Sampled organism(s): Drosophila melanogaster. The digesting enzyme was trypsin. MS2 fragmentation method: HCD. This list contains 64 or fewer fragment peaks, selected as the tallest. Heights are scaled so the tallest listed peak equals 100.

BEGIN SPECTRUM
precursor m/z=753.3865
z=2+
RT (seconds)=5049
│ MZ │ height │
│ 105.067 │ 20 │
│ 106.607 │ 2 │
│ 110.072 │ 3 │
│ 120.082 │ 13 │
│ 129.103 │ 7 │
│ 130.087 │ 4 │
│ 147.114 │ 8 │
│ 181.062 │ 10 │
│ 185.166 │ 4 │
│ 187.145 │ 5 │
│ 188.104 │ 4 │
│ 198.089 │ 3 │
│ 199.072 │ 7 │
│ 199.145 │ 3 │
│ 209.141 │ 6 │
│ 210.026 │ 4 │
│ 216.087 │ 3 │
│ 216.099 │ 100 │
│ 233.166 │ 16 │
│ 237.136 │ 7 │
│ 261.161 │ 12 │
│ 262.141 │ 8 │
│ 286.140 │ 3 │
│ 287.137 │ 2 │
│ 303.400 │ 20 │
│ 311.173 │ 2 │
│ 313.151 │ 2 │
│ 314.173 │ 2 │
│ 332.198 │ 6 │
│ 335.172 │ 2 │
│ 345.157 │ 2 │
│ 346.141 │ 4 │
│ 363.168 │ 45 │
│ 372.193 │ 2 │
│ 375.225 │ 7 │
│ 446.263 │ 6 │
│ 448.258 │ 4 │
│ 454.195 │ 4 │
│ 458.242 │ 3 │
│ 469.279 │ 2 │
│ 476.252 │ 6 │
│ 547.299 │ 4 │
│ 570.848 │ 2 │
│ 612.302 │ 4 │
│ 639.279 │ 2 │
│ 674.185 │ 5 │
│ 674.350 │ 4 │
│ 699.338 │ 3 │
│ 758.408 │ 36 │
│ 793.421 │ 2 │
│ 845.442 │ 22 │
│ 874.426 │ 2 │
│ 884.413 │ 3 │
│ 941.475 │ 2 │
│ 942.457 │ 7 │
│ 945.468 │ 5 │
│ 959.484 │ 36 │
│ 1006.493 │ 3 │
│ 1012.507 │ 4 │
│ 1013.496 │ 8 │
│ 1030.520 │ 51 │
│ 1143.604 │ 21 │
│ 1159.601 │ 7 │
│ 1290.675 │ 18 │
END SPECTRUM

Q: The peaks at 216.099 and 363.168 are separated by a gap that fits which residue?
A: The peaks are 147.069 apart, matching phenylalanine (F) with residue mass 147.068.

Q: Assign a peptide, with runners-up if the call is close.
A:
1. SQFLANSPNTALDK, confident

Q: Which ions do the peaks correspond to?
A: 120.08 is immonium F, 129.10 is y_1-H2O, 130.09 is y_1-NH3, 147.11 is y_1, 188.10 is a_2, 198.09 is b_2-H2O, 199.07 is b_2-NH3, 216.10 is b_2, 233.17 is int. FL-CO, 261.16 is int. FL, 262.14 is y_2, 287.14 is int. NTA, 313.15 is int. PNT, 332.20 is int. FLA, 335.17 is a_3, 345.16 is b_3-H2O, 346.14 is b_3-NH3, 363.17 is b_3, 375.23 is y_3, 446.26 is y_4, 448.26 is a_4, 458.24 is b_4-H2O, 476.25 is b_4, 612.30 is int. PNTALD, 758.41 is y_7, 845.44 is y_8, 941.48 is y_9-H2O, 942.46 is y_9-NH3, 959.48 is y_9, 1012.51 is y_10-H2O, 1013.50 is y_10-NH3, 1030.52 is y_10, 1143.60 is y_11, 1290.68 is y_12

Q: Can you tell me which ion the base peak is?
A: m/z: 216.099 | Ion: b_2 | Description: the first 2 residues (SQ), charge 1+

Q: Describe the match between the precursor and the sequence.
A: Calculation gives m/z 753.3834, hence an error of +4.2 ppm.

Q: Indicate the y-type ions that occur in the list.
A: y1, y2, y3, y4, y7, y8, y9, y10, y11 and y12.